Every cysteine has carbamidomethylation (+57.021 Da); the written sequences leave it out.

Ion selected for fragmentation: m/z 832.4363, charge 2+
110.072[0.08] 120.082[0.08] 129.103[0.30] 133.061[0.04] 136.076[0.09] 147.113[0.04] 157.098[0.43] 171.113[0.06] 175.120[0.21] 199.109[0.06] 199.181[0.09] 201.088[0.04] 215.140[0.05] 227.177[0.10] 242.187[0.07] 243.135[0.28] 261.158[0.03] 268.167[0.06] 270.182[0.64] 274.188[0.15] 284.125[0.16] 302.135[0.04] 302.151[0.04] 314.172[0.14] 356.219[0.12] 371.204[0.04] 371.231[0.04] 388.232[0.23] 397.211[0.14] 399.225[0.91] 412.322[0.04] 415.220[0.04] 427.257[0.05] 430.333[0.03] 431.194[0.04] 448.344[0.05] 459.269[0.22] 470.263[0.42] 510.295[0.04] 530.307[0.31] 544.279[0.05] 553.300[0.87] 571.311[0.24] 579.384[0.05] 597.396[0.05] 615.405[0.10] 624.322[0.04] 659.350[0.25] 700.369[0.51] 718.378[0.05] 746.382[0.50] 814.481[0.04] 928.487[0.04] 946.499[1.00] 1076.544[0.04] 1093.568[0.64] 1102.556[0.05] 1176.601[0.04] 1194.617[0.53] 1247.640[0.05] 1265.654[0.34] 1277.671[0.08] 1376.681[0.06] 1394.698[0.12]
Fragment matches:
ion	m/z
y1 +R	175.120
y2 +V	274.188
y3 +N	388.232
y4 +A	459.269
y5 +A	530.307
y6 +E	659.350
y7 +S	746.382
y9 +LS	946.499
y10 +F	1093.568
y11 +T	1194.617
y12 +A	1265.654
y13 +E	1394.698
b1 +[Carbamyl]-L	157.098
b2 +L	270.182
b3 +E	399.225
b4 +A	470.263
b5 +T	571.311
b6 +F	718.378
y3-17	371.204
y9-18	928.487
y10-17	1076.544
y11-18	1176.601
y12-18	1247.640
y12-18^2	624.322
y13-18	1376.681
b5-18	553.300
b6-18	700.369
a1	129.103
a2	242.187
a3	371.231
int(EA)	201.088
int(LE-28)	215.140
int(LE)	243.135
int(EAT-18)	284.125
int(EAT)	302.135
int(LEA)	314.172
int(LEAT)	415.220
immonium F	120.082
Best match: [Carbamyl]-LLEATFLSSEAANVR
Chance of being right: 0.99
Mods: carbamylation on the N-terminus
Formula: C72H118N20O25
Calculated mass: 1662.8577 Da
Precursor mass error: +0.2 ppm
Explained intensity: 86%
Backbone bonds with an ion: 13 of 14
From protein: Tumor necrosis factor alpha-induced protein 2 (TNFAIP2, Q03169)
Precursor neutral mass: 1662.858 Da

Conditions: The biological material was derived from Homo sapiens. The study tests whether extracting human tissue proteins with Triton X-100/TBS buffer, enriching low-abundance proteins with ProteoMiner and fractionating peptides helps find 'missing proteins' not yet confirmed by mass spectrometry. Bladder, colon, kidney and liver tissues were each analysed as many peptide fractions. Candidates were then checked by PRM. Recorded for this sample: material: bladder tissue; method: LC-MS/MS, Q Exactive HF. The sample was digested using trypsin. Fragmentation type: HCD.